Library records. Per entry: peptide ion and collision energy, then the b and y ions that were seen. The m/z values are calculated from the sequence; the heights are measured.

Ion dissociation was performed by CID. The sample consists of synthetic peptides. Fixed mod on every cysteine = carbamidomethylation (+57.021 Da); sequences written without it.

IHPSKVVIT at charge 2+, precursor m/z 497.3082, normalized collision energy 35
233.15 : 1 [y2]
251.15 : 59 [b2]
282.17 : 1 [b5²⁺]
332.22 : 1 [y3]
348.20 : 1 [b3]
372.24 : 1 [y7²⁺]
381.24 : 1 [b7²⁺]
431.29 : 1 [y4]
435.24 : 1 [b4]
437.78 : 18 [b8²⁺]
440.77 : 6 [y8²⁺]
559.38 : 1 [y5]
563.33 : 1 [b5]
646.41 : 1 [y6]
662.40 : 1 [b6]
743.47 : 100 [y7]
761.47 : 2 [b7]
874.55 : 1 [b8]
880.53 : 1 [y8]

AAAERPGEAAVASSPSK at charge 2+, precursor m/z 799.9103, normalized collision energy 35
234.14 : 3 [y2]
331.20 : 48 [y3]
343.16 : 2 [b4]
391.69 : 1 [b8²⁺]
409.22 : 1 [y9²⁺]
418.23 : 18 [y4]
427.21 : 4 [b9²⁺]
462.73 : 8 [b10²⁺]
473.75 : 1 [y10²⁺]
499.26 : 20 [b5]
502.26 : 1 [y11²⁺]
505.26 : 18 [y5]
512.26 : 12 [b11²⁺]
547.78 : 7 [b12²⁺]
550.78 : 1 [y12²⁺]
576.30 : 35 [y6]
591.30 : 1 [b13²⁺]
596.32 : 2 [b6]
628.83 : 32 [y13²⁺]
634.82 : 1 [b14²⁺]
653.34 : 4 [b7]
675.37 : 10 [y7]
683.34 : 2 [b15²⁺]
693.35 : 4 [y14²⁺]
726.86 : 1 [b16²⁺]
728.87 : 10 [y15²⁺]
746.40 : 6 [y8]
764.39 : 4 [y16²⁺]
782.38 : 43 [b8]
817.44 : 14 [y9]
853.42 : 11 [b9]
924.45 : 32 [b10]
946.48 : 2 [y10]
1003.51 : 2 [y11]
1023.52 : 52 [b11]
1094.56 : 57 [b12]
1100.56 : 49 [y12]
1181.59 : 32 [b13]
1256.66 : 2 [y13]
1268.62 : 100 [b14]
1365.68 : 1 [b15]
1385.70 : 1 [y14]
1452.71 : 8 [b16]
1456.74 : 1 [y15]

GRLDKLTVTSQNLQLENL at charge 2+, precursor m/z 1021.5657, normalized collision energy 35
327.21 : 1 [b3]
375.19 : 1 [y3]
442.24 : 26 [b4]
488.27 : 3 [y4]
536.31 : 1 [b10²⁺]
570.34 : 11 [b5]
600.34 : 1 [b11²⁺]
616.33 : 6 [y5]
657.36 : 2 [b12²⁺]
683.42 : 19 [b6]
713.90 : 5 [b13²⁺]
729.41 : 4 [y6]
777.93 : 26 [b14²⁺]
784.47 : 16 [b7]
800.95 : 1 [y14²⁺]
834.48 : 34 [b15²⁺]
843.46 : 6 [y7]
858.46 : 4 [y15²⁺]
883.54 : 56 [b8]
899.00 : 70 [b16²⁺]
956.02 : 100 [b17²⁺]
971.52 : 6 [y8]
984.58 : 22 [b9]
993.05 : 8 [y17²⁺]
1058.55 : 4 [y9]
1071.62 : 6 [b10]
1159.60 : 15 [y10]
1199.67 : 22 [b11]
1258.66 : 4 [y11]
1313.72 : 16 [b12]
1359.71 : 4 [y12]
1426.80 : 34 [b13]
1472.80 : 2 [y13]
1554.86 : 20 [b14]
1600.89 : 14 [y14]
1667.94 : 5 [b15]
1715.92 : 1 [y15]
1796.99 : 2 [b16]
1829.00 : 2 [y16]

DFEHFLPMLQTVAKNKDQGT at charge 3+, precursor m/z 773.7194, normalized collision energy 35
263.10 : 3 [b2]
265.11 : 1 [b4²⁺]
305.15 : 5 [y3]
331.66 : 1 [y6²⁺]
392.15 : 2 [b3]
395.18 : 3 [b6²⁺]
395.71 : 8 [y7²⁺]
420.17 : 4 [y4]
431.22 : 8 [y8²⁺]
443.71 : 11 [b7²⁺]
480.76 : 6 [y9²⁺]
509.23 : 12 [b8²⁺]
529.20 : 22 [b4]
531.28 : 15 [y10²⁺]
548.27 : 13 [y5]
565.77 : 19 [b9²⁺]
595.31 : 5 [y11²⁺]
629.80 : 18 [b10²⁺]
651.85 : 13 [y12²⁺]
662.31 : 31 [y6]
676.27 : 51 [b5]
680.32 : 44 [b11²⁺]
717.37 : 23 [y13²⁺]
765.90 : 48 [y14²⁺]
789.36 : 63 [b6]
790.41 : 38 [y7]
822.44 : 100 [y15²⁺]
829.42 : 6 [b14²⁺]
861.44 : 53 [y8]
886.41 : 15 [b7]
886.45 : 15 [b15²⁺]
895.98 : 59 [y16²⁺]
950.49 : 22 [b16²⁺]
960.51 : 22 [y9]
964.51 : 37 [y17²⁺]
1008.01 : 50 [b17²⁺]
1017.45 : 26 [b8]
1029.03 : 20 [y18²⁺]
1061.56 : 28 [y10]
1072.04 : 6 [b18²⁺]
1100.55 : 10 [b19²⁺]
1102.56 : 5 [y19²⁺]
1130.53 : 20 [b9]
1189.62 : 5 [y11]
1258.59 : 9 [b10]
1302.70 : 3 [y12]
1359.64 : 2 [b11]
1433.74 : 1 [y13]
1458.71 : 4 [b12]
1529.75 : 3 [b13]
1530.79 : 3 [y14]
1643.88 : 1 [y15]
1657.84 : 1 [b14]

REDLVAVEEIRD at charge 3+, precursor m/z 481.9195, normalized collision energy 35
201.09 : 1 [b3²⁺]
202.12 : 1 [y3²⁺]
257.63 : 2 [b4²⁺]
266.64 : 2 [y4²⁺]
286.15 : 1 [b2]
290.15 : 16 [y2]
307.17 : 4 [b5²⁺]
331.16 : 8 [y5²⁺]
342.69 : 19 [b6²⁺]
380.70 : 39 [y6²⁺]
392.22 : 71 [b7²⁺]
401.18 : 14 [b3]
403.23 : 27 [y3]
416.21 : 22 [y7²⁺]
456.74 : 42 [b8²⁺]
514.26 : 12 [b4]
521.26 : 18 [b9²⁺]
532.27 : 34 [y4]
577.81 : 15 [b10²⁺]
613.33 : 31 [b5]
644.33 : 1 [y11²⁺]
655.86 : 100 [b11²⁺]
661.32 : 62 [y5]
684.37 : 50 [b6]
760.38 : 13 [y6]
783.44 : 16 [b7]
831.42 : 7 [y7]
912.48 : 2 [b8]
1041.52 : 2 [b9]
1043.57 : 1 [y9]

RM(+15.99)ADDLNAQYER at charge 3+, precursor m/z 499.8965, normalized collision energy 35
152.58 : 1 [b2²⁺]
152.58 : 1 [y2²⁺]
175.12 : 6 [y1]
188.09 : 1 [b3²⁺]
234.12 : 1 [y3²⁺]
245.61 : 1 [b4²⁺]
304.14 : 19 [b2]
304.16 : 19 [y2]
333.66 : 1 [y5²⁺]
375.18 : 2 [b3]
467.22 : 100 [y3]
490.21 : 13 [b4]
504.74 : 1 [y8²⁺]
516.23 : 28 [b9²⁺]
562.25 : 1 [y9²⁺]
595.28 : 64 [y4]
597.76 : 15 [b10²⁺]
597.77 : 15 [y10²⁺]
605.23 : 36 [b5]
662.29 : 16 [b11²⁺]
666.32 : 44 [y5]
671.29 : 1 [y11²⁺]
718.32 : 37 [b6]
780.36 : 25 [y6]
832.36 : 21 [b7]
893.45 : 1 [y7]
903.40 : 5 [b8]
1008.47 : 1 [y8]
1031.46 : 1 [b9]
1194.52 : 1 [b10]
1194.54 : 1 [y10]

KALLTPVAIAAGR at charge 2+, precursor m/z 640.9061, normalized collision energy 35
200.14 : 2 [b2]
232.14 : 1 [y2]
303.18 : 1 [y3]
313.22 : 6 [b3]
329.21 : 1 [y7²⁺]
362.24 : 1 [b7²⁺]
374.21 : 4 [y4]
377.73 : 1 [y8²⁺]
426.31 : 18 [b4]
428.26 : 1 [y9²⁺]
454.30 : 1 [b9²⁺]
487.30 : 3 [y5]
525.34 : 1 [b11²⁺]
527.36 : 23 [b5]
541.34 : 2 [y11²⁺]
553.85 : 1 [b12²⁺]
558.34 : 5 [y6]
576.86 : 1 [y12²⁺]
624.41 : 4 [b6]
657.40 : 2 [y7]
723.48 : 2 [b7]
754.46 : 100 [y8]
794.51 : 2 [b8]
855.50 : 53 [y9]
907.60 : 3 [b9]
968.59 : 21 [y10]
978.63 : 1 [b10]
1049.67 : 1 [b11]
1081.67 : 17 [y11]
1106.69 : 1 [b12]
1152.71 : 16 [y12]

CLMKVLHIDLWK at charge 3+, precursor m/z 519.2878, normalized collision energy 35
147.11 : 1 [y1]
167.10 : 1 [y2²⁺]
267.13 : 1 [b4²⁺]
274.12 : 14 [b2]
281.16 : 1 [y4²⁺]
333.19 : 7 [y2]
337.70 : 2 [y5²⁺]
373.21 : 4 [b6²⁺]
405.16 : 15 [b3]
406.23 : 33 [y6²⁺]
441.74 : 26 [b7²⁺]
446.28 : 21 [y3]
462.77 : 11 [y7²⁺]
498.28 : 21 [b8²⁺]
512.30 : 20 [y8²⁺]
533.26 : 2 [b4]
555.79 : 36 [b9²⁺]
561.30 : 25 [y4]
576.35 : 18 [y9²⁺]
612.34 : 30 [b10²⁺]
632.33 : 7 [b5]
641.87 : 100 [y10²⁺]
674.39 : 51 [y5]
698.41 : 9 [y11²⁺]
705.38 : 23 [b11²⁺]
745.41 : 9 [b6]
811.45 : 13 [y6]
882.47 : 4 [b7]
924.53 : 5 [y7]
995.55 : 1 [b8]
1023.60 : 2 [y8]
1110.58 : 1 [b9]
1151.69 : 1 [y9]
1223.66 : 1 [b10]

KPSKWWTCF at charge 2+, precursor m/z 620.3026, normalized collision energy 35
221.14 : 1 [b4²⁺]
226.15 : 27 [b2]
313.19 : 13 [b3]
314.18 : 2 [b5²⁺]
326.12 : 59 [y2]
407.22 : 3 [b6²⁺]
427.16 : 30 [y3]
441.28 : 23 [b4]
457.75 : 5 [b7²⁺]
464.21 : 5 [y6²⁺]
537.76 : 99 [b8²⁺]
556.26 : 68 [y8²⁺]
613.24 : 9 [y4]
627.36 : 9 [b5]
799.32 : 18 [y5]
813.44 : 58 [b6]
914.49 : 50 [b7]
927.42 : 22 [y6]
1014.45 : 39 [y7]
1074.52 : 5 [b8]
1111.50 : 100 [y8]

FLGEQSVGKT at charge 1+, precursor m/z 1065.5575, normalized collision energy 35
305.18 : 1 [y3]
318.18 : 4 [b3]
404.25 : 7 [y4]
447.22 : 25 [b4]
491.28 : 28 [y5]
575.28 : 41 [b5]
619.34 : 26 [y6]
662.31 : 25 [b6]
748.38 : 6 [y7]
761.38 : 75 [b7]
805.41 : 73 [y8]
818.40 : 26 [b8]
918.49 : 11 [y9]
946.50 : 100 [b9]